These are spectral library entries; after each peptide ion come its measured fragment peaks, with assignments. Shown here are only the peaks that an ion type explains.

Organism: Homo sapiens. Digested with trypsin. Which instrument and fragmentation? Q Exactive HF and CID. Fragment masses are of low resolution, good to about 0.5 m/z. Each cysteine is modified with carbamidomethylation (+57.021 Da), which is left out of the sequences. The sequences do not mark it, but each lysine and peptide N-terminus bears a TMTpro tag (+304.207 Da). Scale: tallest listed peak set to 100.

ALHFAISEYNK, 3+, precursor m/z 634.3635
313.8 19 b3^2
376.2 12 b1
387.3 42 b4^2
422.8 100 b5^2
451.3 55 y1
452.3 11 y1 M+1
479.4 97 b6^2
489.3 13 b2
513.9 35 b7-18^2
522.7 36 b7^2
548.4 35 y2-17
565.4 77 y2
566.4 16 y2 M+1
578.5 95 b8-18^2
587.5 84 b8^2
628.4 10 p-18^3
669.0 77 b9^2
726.0 46 b10^2
728.4 77 y3
729.4 17 y3 M+1
857.5 26 y4
927.5 11 y5-17
944.5 50 y5
945.5 17 y5 M+1
1057.6 10 y6
Estimated probability: 99%

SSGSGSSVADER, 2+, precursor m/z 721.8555
287.1 7 y2-17
304.2 100 y2
392.3 6 b1
419.2 5 y3
473.2 5 y4-17
662.3 4 b5-18
680.3 4 b5
767.5 5 b6
935.5 3 b8-18
953.4 6 b8
1024.5 4 b9
1139.6 62 b10
1268.5 7 b11
Estimated probability: 99%

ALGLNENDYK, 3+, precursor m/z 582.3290
376.3 11 b1
387.5 4 b5^2
451.4 100 y1
452.3 16 y1 M+1
489.3 10 b2
508.9 8 b7^2
543.9 5 y6^2
566.4 44 b8^2
576.4 9 p-18^3
614.4 36 y2
615.4 8 y2 M+1
647.7 19 b9^2
659.4 23 b4
660.4 4 b4 M+1
711.4 3 y3-18
729.4 11 y3
730.4 3 y3 M+1
773.5 13 b5
774.5 4 b5 M+1
843.5 5 y4
902.5 8 b6
1131.6 9 b8
1132.6 3 b8 M+1
Estimated probability: 99%

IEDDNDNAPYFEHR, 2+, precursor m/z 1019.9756
312.2 24 y2
390.4 27 a1
418.3 23 b1
451.3 30 y7-18^2
547.4 33 b2
662.2 88 b3
777.3 100 b4
778.4 55 b4 M+1
830.5 15 y6-18
848.4 67 y6
919.4 34 y7
1006.4 97 b6
1033.5 77 y8
1120.5 33 b7
1121.5 24 b7 M+1
1191.5 63 b8
1192.6 58 b8 M+1
1262.5 42 y10
1377.6 29 y11
Estimated probability: 99%